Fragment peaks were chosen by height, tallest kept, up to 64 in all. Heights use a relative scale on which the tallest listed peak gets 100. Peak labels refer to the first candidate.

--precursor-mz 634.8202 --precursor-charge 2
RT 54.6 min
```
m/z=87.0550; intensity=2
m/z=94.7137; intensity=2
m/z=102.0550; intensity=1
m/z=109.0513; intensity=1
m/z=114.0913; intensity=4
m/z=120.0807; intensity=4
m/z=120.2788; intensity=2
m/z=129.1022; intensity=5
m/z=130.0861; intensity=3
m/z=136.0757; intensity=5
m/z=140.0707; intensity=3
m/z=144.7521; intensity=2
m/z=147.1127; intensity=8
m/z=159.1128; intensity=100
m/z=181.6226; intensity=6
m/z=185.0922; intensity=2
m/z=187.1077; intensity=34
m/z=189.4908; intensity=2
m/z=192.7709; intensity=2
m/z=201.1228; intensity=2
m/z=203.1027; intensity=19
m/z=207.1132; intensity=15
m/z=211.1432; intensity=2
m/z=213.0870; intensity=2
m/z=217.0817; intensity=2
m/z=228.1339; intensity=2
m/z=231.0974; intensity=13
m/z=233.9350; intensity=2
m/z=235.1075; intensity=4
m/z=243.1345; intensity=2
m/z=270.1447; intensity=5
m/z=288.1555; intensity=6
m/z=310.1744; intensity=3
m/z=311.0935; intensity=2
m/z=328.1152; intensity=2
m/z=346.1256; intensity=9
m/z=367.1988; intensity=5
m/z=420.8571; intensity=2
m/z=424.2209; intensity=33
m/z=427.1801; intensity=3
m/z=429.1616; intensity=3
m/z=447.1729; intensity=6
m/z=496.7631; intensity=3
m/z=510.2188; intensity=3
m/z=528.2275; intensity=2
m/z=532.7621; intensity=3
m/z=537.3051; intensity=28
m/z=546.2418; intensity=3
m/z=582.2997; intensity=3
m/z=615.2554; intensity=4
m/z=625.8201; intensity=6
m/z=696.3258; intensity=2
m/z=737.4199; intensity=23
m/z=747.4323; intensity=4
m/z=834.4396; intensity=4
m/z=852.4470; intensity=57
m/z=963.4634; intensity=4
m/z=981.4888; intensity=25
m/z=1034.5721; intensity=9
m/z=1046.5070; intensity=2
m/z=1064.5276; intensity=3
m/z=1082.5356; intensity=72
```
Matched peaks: 147.1127 [y1 +K], 310.1744 [y2 +Y], 367.1988 [y3 +G], 424.2209 [y4 +G], 537.3051 [y5 +L], 737.4199 [y7 +TV], 852.4470 [y8 +D], 981.4888 [y9 +E], 1082.5356 [y10 +T], 187.1077 [b2 +SV], 288.1555 [b3 +T], 129.1022 [y1-H2O], 130.0861 [y1-NH3], 834.4396 [y8-H2O], 1064.5276 [y10-H2O], 532.7621 [y10-H2O++], 582.2997 [y11-H2O++], 270.1447 [b3-H2O], 159.1128 [a2], 625.8201 [precursor-H2O++], 201.1228 [internal-VT], 203.1027 [internal-TE-CO], 213.0870 [internal-TE-H2O], 217.0817 [internal-DT], 228.1339 [internal-LGG], 231.0974 [internal-TE], 328.1152 [internal-TED-H2O], 346.1256 [internal-TED], 447.1729 [internal-TEDT], 102.0550 [imm(E)], 136.0757 [imm(Y)]
Ranked matches: {"SVTEDTVLGGYK": "99%"}
Modifications: none
Elemental formula: C55H89N13O21
Precursor error: -3.0 ppm
Matched intensity: 83%
Bonds covered: 9 of 11
Precursor neutral mass: 1267.626 Da
Cleavage: one end was not made by the enzyme

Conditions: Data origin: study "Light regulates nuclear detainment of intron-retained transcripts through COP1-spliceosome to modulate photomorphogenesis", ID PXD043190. The material is from Arabidopsis thaliana. Enzymatic digestion was performed using trypsin. Fragmentation by HCD; spectra measured on Orbitrap Fusion.